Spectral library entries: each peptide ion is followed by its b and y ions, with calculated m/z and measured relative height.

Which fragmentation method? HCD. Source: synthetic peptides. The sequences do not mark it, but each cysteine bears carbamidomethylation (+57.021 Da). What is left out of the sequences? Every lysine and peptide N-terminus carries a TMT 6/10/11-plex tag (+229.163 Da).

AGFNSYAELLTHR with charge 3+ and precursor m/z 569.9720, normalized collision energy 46
120.081, 240 [imm F]
156.593, 20 [y2^2+]
175.119, 679 [y1]
207.116, 70 [y3^2+]
263.658, 10 [y4^2+]
301.207, 250 [b1]
312.178, 190 [y2]
358.229, 759 [b2]
413.226, 330 [y3]
505.297, 819 [b3]
526.310, 320 [y4]
619.340, 999 [b4]
639.394, 270 [y5]
706.372, 589 [b5]
768.436, 180 [y6]
839.473, 220 [y7]
869.435, 100 [b6]
940.473, 60 [b7]
1002.537, 20 [y8]
1069.515, 30 [b8]

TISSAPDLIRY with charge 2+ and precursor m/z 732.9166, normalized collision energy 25
331.218, 245 [b1]
338.182, 38 [y2]
444.302, 226 [b2]
451.266, 38 [y3]
531.334, 75 [b3]
564.350, 999 [y4]
618.366, 75 [b4]
642.380, 490 [b10^2+]
689.403, 302 [b5]
776.430, 113 [y6]
847.467, 38 [y7]
901.483, 659 [b7]
934.499, 57 [y8]
1014.567, 94 [b8]
1021.531, 132 [y9]
1127.651, 57 [b9]
1134.615, 132 [y10]

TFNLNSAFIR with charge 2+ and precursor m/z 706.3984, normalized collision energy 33
175.119, 999 [y1]
288.203, 60 [y2]
331.218, 559 [b1]
435.271, 90 [y3]
478.286, 270 [b2]
592.329, 340 [b3]
593.341, 210 [y5]
705.413, 280 [b4]
707.383, 360 [y6]
819.456, 260 [b5]
820.468, 240 [y7]
906.488, 270 [b6]
934.510, 300 [y8]
977.525, 619 [b7]
1081.579, 629 [y9]
1124.594, 729 [b8]
1237.678, 410 [b9]

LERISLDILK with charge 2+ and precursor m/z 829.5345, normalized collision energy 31
343.254, 30 [b1]
376.276, 390 [y1]
472.297, 50 [b2]
489.360, 130 [y2]
528.816, 80 [b7^2+]
585.358, 30 [b8^2+]
593.890, 280 [y8^2+]
602.444, 909 [y3]
628.398, 80 [b3]
641.900, 60 [b9^2+]
658.411, 20 [y9^2+]
717.471, 70 [y4]
741.482, 30 [b4]
917.587, 70 [y6]
941.598, 60 [b6]
1030.671, 110 [y7]
1056.625, 999 [b7]
1169.709, 90 [b8]
1186.772, 40 [y8]
1282.793, 210 [b9]

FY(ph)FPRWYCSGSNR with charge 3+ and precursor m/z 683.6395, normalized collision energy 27
175.119, 160 [y1]
377.239, 30 [b1]
510.749, 999 [b5^2+]
515.214, 40 [y8^2+]
520.247, 100 [y5]
603.789, 140 [b6^2+]
620.268, 30 [b2]
641.791, 40 [y10^2+]
680.278, 120 [y6]
685.320, 140 [b7^2+]
765.336, 60 [b8^2+]
767.337, 60 [b3]
836.840, 50 [y12^2+]
837.362, 60 [b10^2+]
843.341, 110 [y7]
880.878, 40 [b11^2+]
937.900, 140 [b12^2+]
1029.421, 230 [y8]

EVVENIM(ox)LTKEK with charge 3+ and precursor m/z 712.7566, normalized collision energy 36
359.213, 779 [b1]
376.276, 450 [y1]
431.792, 350 [y3^2+]
458.281, 609 [b2]
482.316, 250 [y4^2+]
505.318, 380 [y2]
538.858, 280 [y5^2+]
557.350, 539 [b3]
612.375, 70 [y6^2+]
668.917, 30 [y7^2+]
686.392, 659 [b4]
725.939, 60 [y8^2+]
790.460, 70 [y9^2+]
800.435, 999 [b5]
816.476, 60 [b10^2+]
839.994, 70 [y10^2+]
862.576, 230 [y3]
880.997, 50 [b11^2+]
889.529, 80 [y11^2+]
913.519, 460 [b6]
963.624, 370 [y4]
1060.555, 70 [b7]
1076.708, 250 [y5]
1223.743, 40 [y6]
1760.987, 100 [b11]

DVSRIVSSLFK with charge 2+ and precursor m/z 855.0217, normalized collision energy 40
345.197, 490 [b1]
376.276, 899 [y1]
444.266, 210 [b2]
523.344, 380 [y2]
531.298, 120 [b3]
589.877, 70 [y8^2+]
633.393, 50 [y9^2+]
636.428, 120 [y3]
667.388, 60 [b10^2+]
682.927, 999 [y10^2+]
687.399, 250 [b4]
723.460, 180 [y4]
800.483, 70 [b5]
810.492, 420 [y5]
899.551, 70 [b6]
909.561, 300 [y6]
1022.645, 210 [y7]
1073.615, 70 [b8]
1333.768, 110 [b10]
1364.846, 70 [y10]

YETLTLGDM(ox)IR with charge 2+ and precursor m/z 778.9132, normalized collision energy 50
175.119, 999 [y1]
288.203, 270 [y2]
393.234, 390 [b1]
522.276, 480 [b2]
623.324, 390 [b3]
736.408, 150 [b4]
837.456, 90 [b5]
1007.561, 10 [b7]
1122.588, 20 [b8]

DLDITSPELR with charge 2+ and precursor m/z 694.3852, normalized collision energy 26
175.119, 270 [y1]
288.203, 999 [y2]
345.197, 230 [b1]
458.281, 100 [b2]
514.298, 70 [y4]
573.308, 789 [b3]
601.330, 60 [y5]
686.392, 210 [b4]
702.378, 100 [y6]
787.440, 140 [b5]
815.462, 599 [y7]
874.472, 260 [b6]
930.489, 110 [y8]
1043.573, 150 [y9]
1100.567, 579 [b8]
1213.651, 100 [b9]

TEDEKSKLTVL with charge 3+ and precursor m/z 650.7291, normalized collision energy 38
132.102, 26 [y1]
231.170, 130 [y2]
331.218, 169 [b1]
332.218, 26 [y3]
445.302, 13 [y4]
460.260, 182 [b2]
574.814, 78 [b6^2+]
575.287, 999 [b3]
623.929, 298 [y7^2+]
688.450, 921 [y8^2+]
704.330, 130 [b4]
745.963, 130 [y9^2+]
753.443, 39 [b7^2+]
809.985, 65 [b8^2+]
810.485, 169 [y10^2+]
860.508, 52 [b9^2+]

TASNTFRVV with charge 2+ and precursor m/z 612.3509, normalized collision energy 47
118.086, 60 [y1]
217.155, 100 [y2]
331.218, 470 [b1]
373.256, 150 [y3]
402.255, 500 [b2]
489.287, 539 [b3]
504.277, 120 [b7^2+]
520.324, 150 [y4]
603.330, 999 [b4]
621.372, 80 [y5]
704.378, 589 [b5]
735.415, 50 [y6]
822.447, 100 [y7]
851.446, 160 [b6]
893.484, 130 [y8]

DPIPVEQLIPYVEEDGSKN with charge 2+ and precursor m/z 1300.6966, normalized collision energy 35
345.197, 859 [b1]
442.250, 310 [b2]
490.319, 90 [y2]
555.334, 999 [b3]
577.351, 50 [y3]
634.372, 500 [y4]
652.387, 70 [b4]
749.399, 100 [y5]
751.455, 150 [b5]
878.442, 80 [y6]
880.498, 160 [b6]
1007.484, 110 [y7]
1008.556, 210 [b7]
1106.553, 60 [y8]
1121.640, 320 [b8]
1234.724, 300 [b9]
1269.616, 30 [y9]
1366.669, 639 [y10]
1479.753, 70 [y11]
1494.841, 10 [b11]
1592.837, 30 [y12]
1720.896, 20 [y13]
1849.938, 10 [y14]